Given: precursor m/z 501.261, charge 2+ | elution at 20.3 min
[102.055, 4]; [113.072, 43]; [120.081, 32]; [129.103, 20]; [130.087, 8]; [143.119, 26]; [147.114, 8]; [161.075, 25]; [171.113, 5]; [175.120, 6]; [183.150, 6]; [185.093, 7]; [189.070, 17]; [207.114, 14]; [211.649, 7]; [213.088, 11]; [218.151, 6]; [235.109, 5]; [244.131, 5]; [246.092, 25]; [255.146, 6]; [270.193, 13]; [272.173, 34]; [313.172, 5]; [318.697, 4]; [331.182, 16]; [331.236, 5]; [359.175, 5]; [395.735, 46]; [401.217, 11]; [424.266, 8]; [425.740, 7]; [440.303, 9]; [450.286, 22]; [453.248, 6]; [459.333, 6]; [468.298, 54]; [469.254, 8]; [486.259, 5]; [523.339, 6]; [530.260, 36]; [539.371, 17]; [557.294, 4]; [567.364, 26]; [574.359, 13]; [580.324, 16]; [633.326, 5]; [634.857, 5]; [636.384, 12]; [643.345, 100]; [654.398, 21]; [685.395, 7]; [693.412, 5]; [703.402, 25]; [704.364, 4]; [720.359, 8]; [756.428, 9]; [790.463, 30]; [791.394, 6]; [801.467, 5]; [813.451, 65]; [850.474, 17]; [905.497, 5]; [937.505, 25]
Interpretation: GMGILEEPR [secure, 99%]
Modified residues: none | Molecular formula: C42H72N12O14S | Matched intensity: 36% | Bonds covered: 7 of 8 | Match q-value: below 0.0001 | From protein: 4Fe-4S ferredoxin, iron-sulphur binding, conserved site (DEACI_0673, A0A8S0WLJ0) | Position in protein: 406-414 | Organism: Acididesulfobacillus acetoxydans | Neutral mass: 1000.507 Da | Residues whose order the peaks leave open: G1-M2
Fragment annotation:
ion	m/z
y5	643.35
y7	813.45
y4	530.26
y2	272.17
a2	161.08
b3	246.09
b2	189.07
a4	331.18
y3	401.22
y6	756.43
y1	175.12
y2-NH3	255.15
b4	359.18
y5-H2O 2+	313.17
imm E	102.06
Probable second peptide in the scan: RLPTVSFEDKLAK, 3+, precursor 501.96. Ions: y1 147.11, y2 218.15, b2 270.19, y3 331.24, y4 459.33, b4 468.30, b5 567.36, y5 574.36, b6 654.40, y6 703.40, b7 801.47, y7 850.47, y8 937.51

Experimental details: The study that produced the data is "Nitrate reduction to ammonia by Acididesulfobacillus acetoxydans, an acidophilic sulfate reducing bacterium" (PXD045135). Source organism: Acididesulfobacillus acetoxydans. Experimental condition: strain: DSM 29876; material: cells; medium: anoxic basal medium with glycerol and yeast extract; time: mid-exponential phase; treatment: nitrate as electron acceptor (20 mM nitrate). The protease used was trypsin. For these measurements the instrument was Orbitrap Exploris 480 and fragmentation was done by HCD.